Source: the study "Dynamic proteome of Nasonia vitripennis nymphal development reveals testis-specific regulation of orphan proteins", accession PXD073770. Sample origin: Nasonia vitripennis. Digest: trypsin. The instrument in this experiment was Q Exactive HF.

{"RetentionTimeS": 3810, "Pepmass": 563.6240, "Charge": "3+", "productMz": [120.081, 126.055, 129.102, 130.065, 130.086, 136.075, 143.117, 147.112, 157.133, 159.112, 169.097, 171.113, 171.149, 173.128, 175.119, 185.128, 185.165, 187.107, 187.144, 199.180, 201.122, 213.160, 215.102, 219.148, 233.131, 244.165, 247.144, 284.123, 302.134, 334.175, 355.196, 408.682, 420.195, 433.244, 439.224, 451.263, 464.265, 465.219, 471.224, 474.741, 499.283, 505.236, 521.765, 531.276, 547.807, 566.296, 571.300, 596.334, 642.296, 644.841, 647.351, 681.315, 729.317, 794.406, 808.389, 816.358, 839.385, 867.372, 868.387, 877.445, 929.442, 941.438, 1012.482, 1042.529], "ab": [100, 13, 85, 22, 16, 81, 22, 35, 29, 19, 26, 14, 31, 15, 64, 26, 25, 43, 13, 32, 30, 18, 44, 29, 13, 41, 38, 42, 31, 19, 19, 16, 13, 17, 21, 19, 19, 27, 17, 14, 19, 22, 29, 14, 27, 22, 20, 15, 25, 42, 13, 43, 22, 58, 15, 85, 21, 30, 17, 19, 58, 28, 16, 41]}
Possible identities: {"VDSVFVIISSHGSGER": "confident"}
PTMs: none | Elemental formula: C73H117N21O25 | Theoretical neutral mass: 1687.8529 Da | Error: -1.6 ppm | Cleavages seen: 10 of 15 | Source protein: Uncharacterized protein (A0A7M7QUZ9) | Organism: Nasonia vitripennis
Peak identities: 120.081 imm F | 175.119 y1 | 187.107 a2 | 215.102 b2 | 284.123 b3-H2O | 302.134 b3 | 334.175 internal-SVF | 408.682 y8^2+ | 433.244 internal-SVFV | 465.219 y9^2+ | 505.236 y5 | 521.765 y10^2+ | 571.300 y11^2+ | 642.296 y6 | 644.841 y12^2+ | 816.358 y8 | 929.442 y9 | 1042.529 y10